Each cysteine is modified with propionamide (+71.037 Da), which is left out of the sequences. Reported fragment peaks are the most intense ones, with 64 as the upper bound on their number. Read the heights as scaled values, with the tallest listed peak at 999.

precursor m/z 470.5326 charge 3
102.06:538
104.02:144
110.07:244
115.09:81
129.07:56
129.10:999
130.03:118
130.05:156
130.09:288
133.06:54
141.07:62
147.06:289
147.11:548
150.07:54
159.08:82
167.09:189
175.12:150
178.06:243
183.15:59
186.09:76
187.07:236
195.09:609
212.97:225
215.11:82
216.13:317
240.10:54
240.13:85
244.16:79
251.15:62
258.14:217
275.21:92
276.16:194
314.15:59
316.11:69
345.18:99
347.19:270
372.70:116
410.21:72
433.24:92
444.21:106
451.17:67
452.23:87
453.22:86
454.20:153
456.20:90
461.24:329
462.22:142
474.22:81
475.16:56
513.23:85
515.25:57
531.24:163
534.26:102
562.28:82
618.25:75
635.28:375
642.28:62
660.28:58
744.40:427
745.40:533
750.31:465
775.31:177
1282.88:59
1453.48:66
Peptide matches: {"SKEEGEDCNAEK": 0.99}
PTMs: only the fixed ones | Error: -1.2 ppm | Share of listed intensity explained: 49% | From protein: Calcium uptake protein 1, mitochondrial (MICU1, Q0IIL1) | Protein positions: 76-87 | Taxon: Bos taurus
Explained peaks: y1-H2O at 129.10; y1 at 147.11; E immonium at 102.06; y6 at 750.31; y5 at 635.28; y4 at 461.24; b2 at 216.13; y1-NH3 at 130.09; y3 at 347.19; y2-H2O at 258.14; y2 at 276.16; b7 at 775.31; b5 at 531.24; y4-NH3 at 444.21; b3 at 345.18; b4-H2O at 456.20; b5-H2O at 513.23; b4 at 474.22; y5-NH3 at 618.25; internal EEG at 316.11; b6-H2O at 642.28; b6 at 660.28; internal DCNA at 475.16

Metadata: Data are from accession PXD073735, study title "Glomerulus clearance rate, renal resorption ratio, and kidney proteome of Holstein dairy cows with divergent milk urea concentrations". Species: Bos taurus. Conditions of this sample: strain: German Holstein; material: kidney cortex and medulla; medium: total mixed ration, 15% crude protein. The proteins were cleaved with trypsin. Measurements were performed with Q Exactive HF as the instrument.